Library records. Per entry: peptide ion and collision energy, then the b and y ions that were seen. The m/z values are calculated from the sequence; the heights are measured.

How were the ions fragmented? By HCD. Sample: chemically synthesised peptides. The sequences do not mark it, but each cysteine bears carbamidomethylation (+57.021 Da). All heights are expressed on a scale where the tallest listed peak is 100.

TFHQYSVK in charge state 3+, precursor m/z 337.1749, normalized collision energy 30
- 147.1128 ; intensité 94 <y1>
- 246.1812 ; intensité 22 <y2>
- 333.2133 ; intensité 35 <y3>
- 381.2007 ; intensité 100 <y6^2+>
- 386.1823 ; intensité 13 <b3>
- 454.7349 ; intensité 21 <y7^2+>
- 496.2766 ; intensité 18 <y4>
- 514.2408 ; intensité 3 <b4>
- 624.3351 ; intensité 38 <y5>
- 677.3042 ; intensité 2 <b5>
- 761.3940 ; intensité 10 <y6>

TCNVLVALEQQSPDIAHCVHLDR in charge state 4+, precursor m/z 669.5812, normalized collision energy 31
- 175.1190 ; intensité 43 <y1>
- 262.0856 ; intensité 23 <b2>
- 290.1459 ; intensité 7 <y2>
- 376.1285 ; intensité 15 <b3>
- 403.2299 ; intensité 12 <y3>
- 444.8874 ; intensité 13 <y11^3+>
- 468.7271 ; intensité 11 <y7^2+>
- 475.1969 ; intensité 34 <b4>
- 504.2456 ; intensité 11 <y8^2+>
- 540.2889 ; intensité 31 <y4>
- 560.7877 ; intensité 25 <y9^2+>
- 588.2810 ; intensité 35 <b5>
- 618.3011 ; intensité 14 <y10^2+>
- 639.3573 ; intensité 13 <y5>
- 666.8275 ; intensité 100 <y11^2+>
- 687.3494 ; intensité 32 <b6>
- 710.3435 ; intensité 91 <y12^2+>
- 758.3865 ; intensité 48 <b7>
- 774.3728 ; intensité 23 <y13^2+>
- 799.3879 ; intensité 28 <y6>
- 834.4019 ; intensité 6 <b22^3+>
- 838.4021 ; intensité 16 <y14^2+>
- 871.4706 ; intensité 12 <b8>
- 902.9234 ; intensité 19 <y15^2+>
- 936.4468 ; intensité 26 <y7>
- 959.4655 ; intensité 7 <y16^2+>
- 994.9840 ; intensité 5 <y17^2+>
- 1007.4839 ; intensité 29 <y8>
- 1120.5680 ; intensité 15 <y9>
- 1235.5950 ; intensité 4 <y10>
- 1332.6477 ; intensité 14 <y11>
- 1419.6798 ; intensité 4 <y12>

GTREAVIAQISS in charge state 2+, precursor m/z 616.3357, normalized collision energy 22
- 106.0499 ; intensité 1 <y1>
- 193.0819 ; intensité 30 <y2>
- 306.1660 ; intensité 19 <y3>
- 364.2085 ; intensité 2 <b7^2+>
- 399.7271 ; intensité 14 <b8^2+>
- 434.2245 ; intensité 10 <y4>
- 463.7563 ; intensité 100 <b9^2+>
- 505.2617 ; intensité 12 <y5>
- 515.2573 ; intensité 3 <b5>
- 520.2984 ; intensité 80 <b10^2+>
- 563.8144 ; intensité 54 <b11^2+>
- 614.3256 ; intensité 19 <b6>
- 618.3457 ; intensité 6 <y6>
- 727.4097 ; intensité 38 <b7>
- 798.4468 ; intensité 21 <b8>
- 926.5054 ; intensité 87 <b9>
- 1039.5895 ; intensité 27 <b10>

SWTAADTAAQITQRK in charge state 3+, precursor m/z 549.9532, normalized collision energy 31
- 147.1128 ; intensité 27 <y1>
- 274.1186 ; intensité 47 <b2>
- 303.2139 ; intensité 4 <y2>
- 323.2057 ; intensité 2 <y5^2+>
- 375.1663 ; intensité 5 <b3>
- 387.2350 ; intensité 2 <y6^2+>
- 422.7536 ; intensité 6 <y7^2+>
- 431.2725 ; intensité 7 <y3>
- 458.2722 ; intensité 5 <y8^2+>
- 508.7960 ; intensité 20 <y9^2+>
- 532.3202 ; intensité 22 <y4>
- 566.3094 ; intensité 17 <y10^2+>
- 601.8280 ; intensité 42 <y11^2+>
- 637.3466 ; intensité 44 <y12^2+>
- 645.4042 ; intensité 15 <y5>
- 687.8704 ; intensité 100 <y13^2+>
- 773.4628 ; intensité 15 <y6>
- 844.4999 ; intensité 20 <y7>
- 915.5370 ; intensité 11 <y8>
- 1016.5847 ; intensité 6 <y9>
- 1131.6117 ; intensité 5 <y10>
- 1202.6488 ; intensité 4 <y11>

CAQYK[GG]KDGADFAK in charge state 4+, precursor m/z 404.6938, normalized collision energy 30
- 147.1128 ; intensité 96 <y1>
- 183.1128 ; intensité 19 <y3^2+>
- 218.1499 ; intensité 100 <y2>
- 232.0750 ; intensité 59 <b2>
- 240.6263 ; intensité 8 <y4^2+>
- 360.1336 ; intensité 56 <b3>
- 365.2183 ; intensité 88 <y3>
- 426.2165 ; intensité 21 <y8^2+>
- 462.2334 ; intensité 9 <y11^3+>
- 480.2453 ; intensité 83 <y4>
- 504.7320 ; intensité 5 <b7^2+>
- 523.1970 ; intensité 12 <b4>
- 547.2855 ; intensité 12 <y9^2+>
- 551.2824 ; intensité 10 <y5>
- 608.3038 ; intensité 28 <y6>
- 628.8171 ; intensité 11 <y10^2+>
- 723.3308 ; intensité 31 <y7>
- 851.4258 ; intensité 19 <y8>

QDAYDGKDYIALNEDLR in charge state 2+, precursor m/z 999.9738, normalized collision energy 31
- 175.1190 ; intensité 17 <y1>
- 244.0928 ; intensité 29 <b2>
- 288.2030 ; intensité 100 <y2>
- 315.1299 ; intensité 40 <b3>
- 403.2299 ; intensité 12 <y3>
- 478.1932 ; intensité 5 <b4>
- 532.2725 ; intensité 7 <y4>
- 593.2202 ; intensité 10 <b5>
- 646.3155 ; intensité 23 <y5>
- 675.3566 ; intensité 3 <y11^2+>
- 703.8674 ; intensité 9 <y12^2+>
- 759.3995 ; intensité 26 <y6>
- 761.3808 ; intensité 5 <y13^2+>
- 778.3366 ; intensité 3 <b7>
- 830.4366 ; intensité 75 <y7>
- 842.9125 ; intensité 4 <y14^2+>
- 878.4310 ; intensité 14 <y15^2+>
- 893.3635 ; intensité 5 <b8>
- 935.9445 ; intensité 3 <y16^2+>
- 943.5208 ; intensité 31 <y8>
- 1056.4269 ; intensité 4 <b9>
- 1106.5841 ; intensité 36 <y9>
- 1169.5110 ; intensité 3 <b10>
- 1221.6110 ; intensité 49 <y10>
- 1240.5481 ; intensité 2 <b11>
- 1349.7059 ; intensité 9 <y11>
- 1353.6321 ; intensité 2 <b12>
- 1406.7274 ; intensité 26 <y12>
- 1521.7544 ; intensité 15 <y13>
- 1684.8177 ; intensité 4 <y14>
- 1755.8549 ; intensité 2 <y15>

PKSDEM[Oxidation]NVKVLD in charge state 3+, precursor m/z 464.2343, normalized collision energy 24
- 134.0448 ; intensité 100 <y1>
- 157.0972 ; intensité 7 <b3^2+>
- 226.1550 ; intensité 12 <b2>
- 247.1288 ; intensité 28 <y2>
- 352.6496 ; intensité 12 <b6^2+>
- 409.6711 ; intensité 9 <b7^2+>
- 417.7231 ; intensité 5 <y7^2+>
- 428.2140 ; intensité 9 <b4>
- 474.2922 ; intensité 42 <y4>
- 523.2527 ; intensité 26 <b9^2+>
- 557.2566 ; intensité 9 <b5>
- 572.7870 ; intensité 77 <b10^2+>
- 573.3607 ; intensité 5 <y5>
- 629.3290 ; intensité 51 <b11^2+>
- 647.3214 ; intensité 14 <y11^2+>
- 687.4036 ; intensité 14 <y6>
- 704.2920 ; intensité 7 <b6>
- 818.3349 ; intensité 7 <b7>
- 917.4033 ; intensité 12 <b8>
- 1045.4983 ; intensité 5 <b9>

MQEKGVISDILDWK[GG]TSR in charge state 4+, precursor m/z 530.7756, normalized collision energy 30
- 175.1190 ; intensité 14 <y1>
- 260.1064 ; intensité 18 <b2>
- 262.1510 ; intensité 19 <y2>
- 303.1719 ; intensité 10 <y4^2+>
- 337.1705 ; intensité 3 <b6^2+>
- 363.1987 ; intensité 100 <y3>
- 389.1489 ; intensité 7 <b3>
- 393.7126 ; intensité 5 <b7^2+>
- 396.2116 ; intensité 47 <y5^2+>
- 453.7250 ; intensité 12 <y6^2+>
- 494.7420 ; intensité 36 <b9^2+>
- 510.2671 ; intensité 21 <y7^2+>
- 551.2841 ; intensité 14 <b10^2+>
- 566.8091 ; intensité 12 <y8^2+>
- 574.2654 ; intensité 9 <b5>
- 605.3365 ; intensité 56 <y4>
- 620.9987 ; intensité 4 <y15^3+>
- 624.3226 ; intensité 4 <y9^2+>
- 667.8386 ; intensité 22 <y10^2+>
- 673.3338 ; intensité 58 <b6>
- 724.3806 ; intensité 8 <y11^2+>
- 786.4178 ; intensité 12 <b7>
- 791.4158 ; intensité 50 <y5>
- 802.4255 ; intensité 9 <y13^2+>
- 906.4428 ; intensité 87 <y6>
- 988.4768 ; intensité 29 <b9>
- 1019.5269 ; intensité 37 <y7>
- 1101.5609 ; intensité 10 <b10>
- 1329.6719 ; intensité 5 <b12>

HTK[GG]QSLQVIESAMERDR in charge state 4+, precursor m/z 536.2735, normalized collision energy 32
- 175.1190 ; intensité 18 <y1>
- 223.6271 ; intensité 1 <y3^2+>
- 239.1139 ; intensité 6 <b2>
- 290.1459 ; intensité 2 <y2>
- 305.1588 ; intensité 1 <b4^2+>
- 348.6748 ; intensité 3 <b5^2+>
- 369.5135 ; intensité 2 <y9^3+>
- 389.1872 ; intensité 1 <y6^2+>
- 405.2169 ; intensité 7 <b6^2+>
- 432.7032 ; intensité 24 <y7^2+>
- 446.2470 ; intensité 3 <y3>
- 469.2462 ; intensité 8 <b7^2+>
- 481.2518 ; intensité 3 <b3>
- 497.2245 ; intensité 40 <y8^2+>
- 518.7803 ; intensité 4 <b8^2+>
- 553.7666 ; intensité 83 <y9^2+>
- 603.3008 ; intensité 100 <y10^2+>
- 609.3104 ; intensité 8 <b4>
- 618.3160 ; intensité 2 <b15^3+>
- 635.3267 ; intensité 2 <y15^3+>
- 667.3301 ; intensité 84 <y11^2+>
- 683.3597 ; intensité 3 <b11^2+>
- 696.3423 ; intensité 16 <b5>
- 723.8721 ; intensité 8 <y12^2+>
- 767.3881 ; intensité 10 <y13^2+>
- 809.4265 ; intensité 8 <b6>
- 831.4174 ; intensité 2 <y14^2+>
- 864.3992 ; intensité 3 <y7>
- 937.4850 ; intensité 4 <b7>
- 993.4418 ; intensité 2 <y8>
- 1036.5535 ; intensité 1 <b8>
- 1106.5259 ; intensité 2 <y9>

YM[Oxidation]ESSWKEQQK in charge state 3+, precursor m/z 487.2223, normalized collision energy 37
- 147.1128 ; intensité 53 <y1>
- 275.1714 ; intensité 29 <y2>
- 311.1060 ; intensité 39 <b2>
- 330.6874 ; intensité 10 <y5^2+>
- 403.2299 ; intensité 22 <y3>
- 423.7271 ; intensité 14 <y6^2+>
- 440.1486 ; intensité 17 <b3>
- 467.2431 ; intensité 19 <y7^2+>
- 510.7591 ; intensité 41 <y8^2+>
- 532.2725 ; intensité 100 <y4>
- 575.2804 ; intensité 19 <y9^2+>
- 648.7981 ; intensité 18 <y10^2+>
- 660.3675 ; intensité 91 <y5>
- 846.4468 ; intensité 34 <y6>
- 933.4789 ; intensité 29 <y7>
- 1020.5109 ; intensité 37 <y8>

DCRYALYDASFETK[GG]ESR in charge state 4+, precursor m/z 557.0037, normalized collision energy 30
- 175.1190 ; intensité 10 <y1>
- 216.5866 ; intensité 2 <b3^2+>
- 262.1510 ; intensité 20 <y2>
- 298.1183 ; intensité 3 <b4^2+>
- 317.1694 ; intensité 3 <y4^2+>
- 333.6368 ; intensité 14 <b5^2+>
- 367.6932 ; intensité 9 <y5^2+>
- 390.1789 ; intensité 5 <b6^2+>
- 391.1936 ; intensité 23 <y3>
- 432.1660 ; intensité 12 <b3>
- 471.7105 ; intensité 3 <b7^2+>
- 505.7487 ; intensité 18 <y7^2+>
- 529.2240 ; intensité 4 <b8^2+>
- 549.2647 ; intensité 27 <y8^2+>
- 584.7833 ; intensité 23 <y9^2+>
- 595.2293 ; intensité 17 <b4>
- 633.3315 ; intensité 26 <y4>
- 642.2968 ; intensité 25 <y10^2+>
- 666.2664 ; intensité 100 <b5>
- 723.8284 ; intensité 20 <y11^2+>
- 734.3792 ; intensité 57 <y5>
- 779.3505 ; intensité 97 <b6>
- 863.4218 ; intensité 51 <y6>
- 942.4138 ; intensité 6 <b7>
- 1010.4902 ; intensité 28 <y7>
- 1057.4408 ; intensité 5 <b8>
- 1097.5222 ; intensité 24 <y8>
- 1168.5593 ; intensité 8 <y9>
- 1283.5862 ; intensité 6 <y10>

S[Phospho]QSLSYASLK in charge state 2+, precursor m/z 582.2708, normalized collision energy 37
- 147.1128 ; intensité 57 <y1>
- 260.1969 ; intensité 26 <y2>
- 291.1683 ; intensité 1 <y5^2+>
- 296.0642 ; intensité 7 <b2>
- 347.2289 ; intensité 46 <y3>
- 383.0963 ; intensité 3 <b3>
- 418.2660 ; intensité 35 <y4>
- 581.3293 ; intensité 34 <y5>
- 668.3614 ; intensité 100 <y6>
- 781.4454 ; intensité 33 <y7>
- 868.4775 ; intensité 25 <y8>

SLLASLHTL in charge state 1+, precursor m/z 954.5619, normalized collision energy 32
- 201.1234 ; intensité 33 <b2>
- 314.2074 ; intensité 53 <b3>
- 370.2085 ; intensité 100 <y3>
- 385.2445 ; intensité 20 <b4>
- 472.2766 ; intensité 22 <b5>
- 570.3246 ; intensité 13 <y5>
- 641.3617 ; intensité 16 <y6>
- 722.4196 ; intensité 41 <b7>
- 754.4457 ; intensité 9 <y7>
- 823.4672 ; intensité 31 <b8>